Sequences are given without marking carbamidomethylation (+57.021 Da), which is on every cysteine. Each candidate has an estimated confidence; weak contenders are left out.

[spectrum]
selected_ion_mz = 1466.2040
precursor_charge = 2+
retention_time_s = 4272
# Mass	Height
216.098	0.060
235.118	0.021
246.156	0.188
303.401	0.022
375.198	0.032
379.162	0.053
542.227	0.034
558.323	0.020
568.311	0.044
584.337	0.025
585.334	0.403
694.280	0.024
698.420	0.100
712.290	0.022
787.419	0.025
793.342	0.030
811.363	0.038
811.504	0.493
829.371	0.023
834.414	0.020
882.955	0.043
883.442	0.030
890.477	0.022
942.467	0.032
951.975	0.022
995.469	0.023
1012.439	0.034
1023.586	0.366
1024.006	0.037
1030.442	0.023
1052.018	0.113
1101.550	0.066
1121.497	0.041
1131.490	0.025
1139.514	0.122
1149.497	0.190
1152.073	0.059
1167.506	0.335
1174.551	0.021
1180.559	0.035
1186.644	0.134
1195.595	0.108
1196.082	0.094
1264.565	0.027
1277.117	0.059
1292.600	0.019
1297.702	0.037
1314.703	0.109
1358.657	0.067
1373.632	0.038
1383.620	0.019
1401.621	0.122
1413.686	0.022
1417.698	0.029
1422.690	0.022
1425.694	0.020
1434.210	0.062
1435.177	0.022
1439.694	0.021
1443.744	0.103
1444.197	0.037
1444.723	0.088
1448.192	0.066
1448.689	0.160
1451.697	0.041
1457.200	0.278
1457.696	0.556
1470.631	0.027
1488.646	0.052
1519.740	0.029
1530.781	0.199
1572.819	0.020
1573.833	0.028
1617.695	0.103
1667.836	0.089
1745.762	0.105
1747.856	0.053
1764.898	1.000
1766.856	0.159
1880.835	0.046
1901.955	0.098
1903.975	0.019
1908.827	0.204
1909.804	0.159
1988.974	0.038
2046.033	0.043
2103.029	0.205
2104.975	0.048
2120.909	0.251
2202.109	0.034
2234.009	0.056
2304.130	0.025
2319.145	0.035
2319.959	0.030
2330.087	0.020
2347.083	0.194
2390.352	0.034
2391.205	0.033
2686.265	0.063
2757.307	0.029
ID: SQYYSTVGGSHPHSEQYPDLLPLEAR, probability 0.99
Theoretical neutral mass: 2930.3835 Da
Precursor mass error: +3.4 ppm
Intensity explained: 81%
Peak labels:
mz,ion
216.098,b2
235.118,internal HP
246.156,y2
375.198,y3
379.162,b3
542.227,b4
568.311,y5-NH3
585.334,y5
698.420,y6
712.290,b6-H2O
811.363,b7-H2O
811.504,y7
829.371,b7
834.414,y14^2
882.955,y15^2
942.467,y16-H2O^2
1012.439,b10-H2O
1023.586,y9
1030.442,b10
1052.018,y19^2
1101.550,y20^2
1139.514,a11
1149.497,b11-H2O
1152.073,y21^2
1167.506,b11
1186.644,y10
1195.595,y22^2
1264.565,b12
1277.117,y23^2
1297.702,y11-NH3
1314.703,y11
1358.657,y24^2
1373.632,a13
1383.620,b13-H2O
1401.621,b13
1413.686,y25-H2O^2
1422.690,y25^2
1443.744,y12
1457.200,prec-H2O^2
1457.696,prec-NH3^2
1470.631,b14-H2O
1488.646,b14
1530.781,y13
1617.695,b15
1667.836,y14
1745.762,b16
1747.856,y15-NH3
1764.898,y15
1901.955,y16
1908.827,b17
1988.974,y17
2046.033,y18
2103.029,y19
2120.909,b19
2202.109,y20
2234.009,b20
2347.083,b21
2686.265,b24
2757.307,b25

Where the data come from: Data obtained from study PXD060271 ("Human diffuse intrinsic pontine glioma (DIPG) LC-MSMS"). The sample is from Homo sapiens. Conditions of this sample: material: cells; extract: anti-Flag immunoprecipitation. Proteins were cut into peptides with trypsin. How were the spectra acquired? On Q Exactive HF, using HCD.